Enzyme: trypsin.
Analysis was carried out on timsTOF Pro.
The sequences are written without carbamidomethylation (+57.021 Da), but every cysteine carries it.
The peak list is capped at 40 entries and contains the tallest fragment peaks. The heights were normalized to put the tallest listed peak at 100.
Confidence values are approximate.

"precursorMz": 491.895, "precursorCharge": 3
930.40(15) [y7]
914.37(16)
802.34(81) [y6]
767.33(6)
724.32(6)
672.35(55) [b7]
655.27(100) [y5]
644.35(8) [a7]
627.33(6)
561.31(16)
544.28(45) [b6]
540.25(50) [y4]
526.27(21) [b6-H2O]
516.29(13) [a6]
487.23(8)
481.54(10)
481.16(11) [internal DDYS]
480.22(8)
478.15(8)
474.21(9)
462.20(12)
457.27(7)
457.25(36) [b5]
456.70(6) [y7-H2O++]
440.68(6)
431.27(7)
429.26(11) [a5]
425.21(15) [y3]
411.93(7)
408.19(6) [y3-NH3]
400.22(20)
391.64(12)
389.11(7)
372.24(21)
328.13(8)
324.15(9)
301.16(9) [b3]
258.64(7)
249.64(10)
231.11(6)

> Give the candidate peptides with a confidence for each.
RSGVGSQFDDYSR
ID confidence: 99%

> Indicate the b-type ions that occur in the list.
b3, b5, b6 and b7.